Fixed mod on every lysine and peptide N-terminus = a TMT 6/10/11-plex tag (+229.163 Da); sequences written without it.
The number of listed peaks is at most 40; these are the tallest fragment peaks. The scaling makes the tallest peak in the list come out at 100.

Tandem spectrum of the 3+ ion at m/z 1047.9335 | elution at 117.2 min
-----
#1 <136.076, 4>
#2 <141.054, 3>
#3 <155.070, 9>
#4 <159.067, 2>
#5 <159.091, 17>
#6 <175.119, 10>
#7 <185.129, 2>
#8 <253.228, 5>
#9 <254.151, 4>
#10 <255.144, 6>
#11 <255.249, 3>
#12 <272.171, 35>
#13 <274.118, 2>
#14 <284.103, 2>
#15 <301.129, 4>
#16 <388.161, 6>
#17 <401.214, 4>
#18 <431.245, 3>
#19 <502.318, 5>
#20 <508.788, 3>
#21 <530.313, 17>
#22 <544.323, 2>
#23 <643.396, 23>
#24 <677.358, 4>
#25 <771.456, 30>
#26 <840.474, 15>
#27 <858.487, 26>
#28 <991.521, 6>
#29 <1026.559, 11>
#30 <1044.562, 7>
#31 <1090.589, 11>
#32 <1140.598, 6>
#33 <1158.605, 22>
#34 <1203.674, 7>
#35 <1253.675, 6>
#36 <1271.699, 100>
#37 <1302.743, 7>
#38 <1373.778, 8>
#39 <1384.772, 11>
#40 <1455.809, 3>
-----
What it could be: {"SGGVLQSWNLLASLLAVLVNSIYLEPR": "confident, 99%"}
Modified residues: only the fixed ones
Intensity explained: 92%
Backbone bonds with an ion: 19 of 26
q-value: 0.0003
Source protein: TMEM205-like domain-containing protein (KIW84_074683, A0A9D4ZYX6)
Taxon: Pisum sativum
Order taken from the database: S1-G3, S13-L15, N20-I22, Y23-L24
Fragment annotation: 136.076 -> immonium Y | 159.091 -> immonium W | 175.119 -> y1 | 185.129 -> internal LA | 255.144 -> y2-NH3 | 272.171 -> y2 | 274.118 -> internal SW | 301.129 -> internal WN | 388.161 -> internal SWN | 401.214 -> y3 | 431.245 -> b3 | 502.318 -> a4 | 530.313 -> b4 | 643.396 -> b5 | 677.358 -> y5 | 771.456 -> b6 | 840.474 -> b7-H2O | 858.487 -> b7 | 991.521 -> y8 | 1026.559 -> b8-H2O | 1044.562 -> b8 | 1090.589 -> y9 | 1140.598 -> b9-H2O | 1158.605 -> b9 | 1203.674 -> y10 | 1253.675 -> b10-H2O | 1271.699 -> b10 | 1302.743 -> y11 | 1373.778 -> y12 | 1384.772 -> b11 | 1455.809 -> b12

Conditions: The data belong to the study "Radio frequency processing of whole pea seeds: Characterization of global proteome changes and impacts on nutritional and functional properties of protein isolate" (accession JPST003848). The sample is from Lathyrus oleraceus subsp. oleraceus. Sample conditions: material: seed protein isolate. Enzyme: trypsin. Tandem mass spectra were obtained on Q Exactive.